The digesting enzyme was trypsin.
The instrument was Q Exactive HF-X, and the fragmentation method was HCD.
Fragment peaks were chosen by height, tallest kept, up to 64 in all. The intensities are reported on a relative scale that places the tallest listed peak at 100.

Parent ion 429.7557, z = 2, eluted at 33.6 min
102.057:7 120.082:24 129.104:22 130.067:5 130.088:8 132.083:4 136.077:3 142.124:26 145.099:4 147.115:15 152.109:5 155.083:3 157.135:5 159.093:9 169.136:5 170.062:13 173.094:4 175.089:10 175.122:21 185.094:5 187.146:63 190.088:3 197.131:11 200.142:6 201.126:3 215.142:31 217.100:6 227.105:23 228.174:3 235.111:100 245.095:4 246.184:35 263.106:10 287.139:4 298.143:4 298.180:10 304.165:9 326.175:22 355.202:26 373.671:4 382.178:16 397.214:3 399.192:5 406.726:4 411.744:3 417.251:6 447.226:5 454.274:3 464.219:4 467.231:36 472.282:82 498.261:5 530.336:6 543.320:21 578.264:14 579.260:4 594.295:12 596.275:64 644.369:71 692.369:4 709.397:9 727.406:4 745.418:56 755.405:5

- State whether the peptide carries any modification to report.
  No, there is none to report.

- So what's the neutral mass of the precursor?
  By the relation M = (m/z − 1.00728) × 2, M is 857.497 Da.

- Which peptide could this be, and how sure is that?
  ITTAPEVK
Reliability: very high
Other possibilities: none found

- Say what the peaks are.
  y1: 147.12
y2: 246.18
y4: 472.28
y5: 543.32
y6: 644.37
y7: 745.42
b2: 215.14
y1-H2O: 129.10
y1-NH3: 130.09
y2-H2O: 228.17
y4-H2O: 454.27
y7-H2O: 727.41
b2-H2O: 197.13
b3-H2O: 298.18
a2: 187.15
int. TA-CO: 145.10
int. TA-H2O: 155.08
int. TA: 173.09
int. PE: 227.11
int. APE: 298.14
int. PEV: 326.18
int. APEV: 397.21
int. TAPE: 399.19
imm E: 102.06

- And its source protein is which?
  Trigger factor (tig, A0AB35FYB7, Leuconostoc gelidum), residues 111 to 118; it is shared, with other genes numbering 1.

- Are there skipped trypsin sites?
  None present.

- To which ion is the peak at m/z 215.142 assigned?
  m/z 215.142 corresponds to b2, i.e. the first 2 residues (IT), charge 1+.

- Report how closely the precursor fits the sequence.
  The calculated value is m/z 429.7502, and the resulting error is +12.8 ppm.